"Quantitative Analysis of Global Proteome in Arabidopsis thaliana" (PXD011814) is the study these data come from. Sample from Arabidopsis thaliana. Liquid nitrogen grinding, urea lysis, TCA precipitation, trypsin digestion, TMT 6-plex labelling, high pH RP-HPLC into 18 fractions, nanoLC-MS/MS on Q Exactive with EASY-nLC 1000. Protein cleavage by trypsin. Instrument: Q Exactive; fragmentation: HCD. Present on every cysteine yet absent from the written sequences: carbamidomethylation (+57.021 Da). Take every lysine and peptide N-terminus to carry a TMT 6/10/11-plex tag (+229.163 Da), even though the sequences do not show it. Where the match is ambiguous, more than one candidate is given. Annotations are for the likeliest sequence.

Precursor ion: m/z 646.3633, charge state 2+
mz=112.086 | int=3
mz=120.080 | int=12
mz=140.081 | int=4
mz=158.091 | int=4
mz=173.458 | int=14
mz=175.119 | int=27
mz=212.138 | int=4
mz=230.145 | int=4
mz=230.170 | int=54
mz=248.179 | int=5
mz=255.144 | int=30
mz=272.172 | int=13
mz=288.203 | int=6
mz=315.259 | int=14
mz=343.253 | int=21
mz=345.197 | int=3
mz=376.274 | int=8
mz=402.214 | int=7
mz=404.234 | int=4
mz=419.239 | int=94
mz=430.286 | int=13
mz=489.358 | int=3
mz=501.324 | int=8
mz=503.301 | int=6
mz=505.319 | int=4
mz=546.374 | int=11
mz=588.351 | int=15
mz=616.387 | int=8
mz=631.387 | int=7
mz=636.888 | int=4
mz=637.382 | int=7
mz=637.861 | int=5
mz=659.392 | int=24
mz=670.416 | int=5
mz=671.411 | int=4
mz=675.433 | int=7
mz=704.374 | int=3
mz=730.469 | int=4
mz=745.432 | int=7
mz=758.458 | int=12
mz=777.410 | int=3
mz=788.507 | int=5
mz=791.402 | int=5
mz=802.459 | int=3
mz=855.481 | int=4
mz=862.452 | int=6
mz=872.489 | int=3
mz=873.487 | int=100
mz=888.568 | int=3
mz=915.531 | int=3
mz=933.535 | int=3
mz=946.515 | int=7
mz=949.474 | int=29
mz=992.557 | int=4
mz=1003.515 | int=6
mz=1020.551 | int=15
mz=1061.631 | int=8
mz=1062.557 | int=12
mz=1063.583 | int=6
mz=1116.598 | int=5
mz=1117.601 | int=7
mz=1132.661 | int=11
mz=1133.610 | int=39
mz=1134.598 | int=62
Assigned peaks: 175.119: y1 +R | 272.172: y2 +P | 419.239: y3 +F | 704.374: y6 +AVD | 791.402: y7 +S | 949.474: y9 +SA | 343.253: b1 +L | 430.286: b2 +S | 501.324: b3 +A | 588.351: b4 +S | 659.392: b5 +A | 758.458: b6 +V | 873.487: b7 +D | 1020.551: b8 +F | 1117.601: b9 +P | 158.091: y1-NH3 | 255.144: y2-NH3 | 402.214: y3-NH3 | 855.481: b7-H2O | 315.259: a1 | 730.469: a6 | 992.557: a8 | 112.086: immonium R-NH3 | 120.080: immonium F | 230.170: whole tag
Assignment: LSASAVDFPR - confident, 99%
Modified residues: only the fixed ones
Mass error: -1.1 ppm
Measured neutral mass: 1290.712 Da
Residues whose order the peaks leave open: none